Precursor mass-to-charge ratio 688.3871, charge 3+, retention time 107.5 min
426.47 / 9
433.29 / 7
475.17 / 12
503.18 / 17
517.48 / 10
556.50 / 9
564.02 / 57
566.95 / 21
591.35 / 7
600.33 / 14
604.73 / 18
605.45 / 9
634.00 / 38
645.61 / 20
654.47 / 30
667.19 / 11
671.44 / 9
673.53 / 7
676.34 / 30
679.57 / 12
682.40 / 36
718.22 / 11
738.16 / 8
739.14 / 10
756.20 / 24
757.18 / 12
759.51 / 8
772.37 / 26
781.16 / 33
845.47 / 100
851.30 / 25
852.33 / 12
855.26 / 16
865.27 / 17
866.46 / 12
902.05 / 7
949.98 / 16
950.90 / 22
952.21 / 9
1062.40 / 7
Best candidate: (tmt)-LFDIFSQQVAT(-h2o)VIQSR (confidence 0.35)
Neutral mass: 2062.139 Da
Labelled peaks:
682.40  parent-H2O^3+
781.16  b12^2+
654.47  b9^2+
756.20  y7
604.73  b8^2+
865.27  b5
503.18  y4
855.26  y8
866.46  b5 isotope
757.18  y7 isotope
667.19  y6-H2O
718.22  b4
739.14  y7-NH3
556.50  y10^2+
952.21  b6
738.16  y7-H2O
673.53  y12^2+
433.29  b5^2+
1062.40  b7-H2O

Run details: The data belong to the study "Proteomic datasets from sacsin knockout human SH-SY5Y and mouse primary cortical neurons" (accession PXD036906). The material is from Mus musculus. Digestion was done with trypsin. The spectra were recorded with CID fragmentation. Fragments were measured at unit resolution, so match them within 0.5 m/z.